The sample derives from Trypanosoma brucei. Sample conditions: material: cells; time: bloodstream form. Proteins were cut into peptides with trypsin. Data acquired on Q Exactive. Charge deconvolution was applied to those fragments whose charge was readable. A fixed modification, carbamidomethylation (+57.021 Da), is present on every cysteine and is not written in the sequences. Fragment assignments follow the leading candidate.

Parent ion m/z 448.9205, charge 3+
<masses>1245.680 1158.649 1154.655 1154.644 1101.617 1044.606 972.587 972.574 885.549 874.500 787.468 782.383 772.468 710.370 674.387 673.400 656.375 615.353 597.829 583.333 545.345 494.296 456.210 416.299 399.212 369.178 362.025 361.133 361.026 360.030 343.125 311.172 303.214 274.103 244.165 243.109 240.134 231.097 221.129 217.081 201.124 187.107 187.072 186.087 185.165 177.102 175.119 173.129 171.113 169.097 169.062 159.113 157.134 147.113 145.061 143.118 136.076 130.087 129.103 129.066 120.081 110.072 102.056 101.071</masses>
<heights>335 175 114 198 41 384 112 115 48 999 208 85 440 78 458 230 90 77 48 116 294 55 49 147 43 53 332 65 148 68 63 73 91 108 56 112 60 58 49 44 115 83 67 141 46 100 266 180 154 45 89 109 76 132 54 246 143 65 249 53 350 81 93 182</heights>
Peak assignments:
- y1 +K, 147.11
- y2 +R, 303.21
- y3 +L, 416.30
- y4 +E, 545.35
- y5 +Q, 673.40
- y6 +V, 772.47
- y7 +I, 885.55
- y8 +S, 972.59
- y9 +E, 1101.62
- y10 +G, 1158.65
- y11 +S, 1245.68
- b2 +VS, 187.11
- y1-H2O, 129.10
- y1-NH3, 130.09
- y5-NH3, 656.38
- b2-H2O, 169.10
- a2, 159.11
- int(SGE), 274.10
- int(SGES), 361.13
- imm Q, 101.07
- imm E, 102.06
Candidate: VSGESIVQELRK (confident)
Modifications: none; Formula: C57H101N17O20; Monoisotopic mass: 1343.7409 Da; Mass error: -0.9 ppm; Matched intensity: 33%; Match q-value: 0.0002; From protein: Uncharacterized protein (Tb07.22O10.860, Q57XK9); Position in protein: 477-488; Measured neutral mass: 1343.740 Da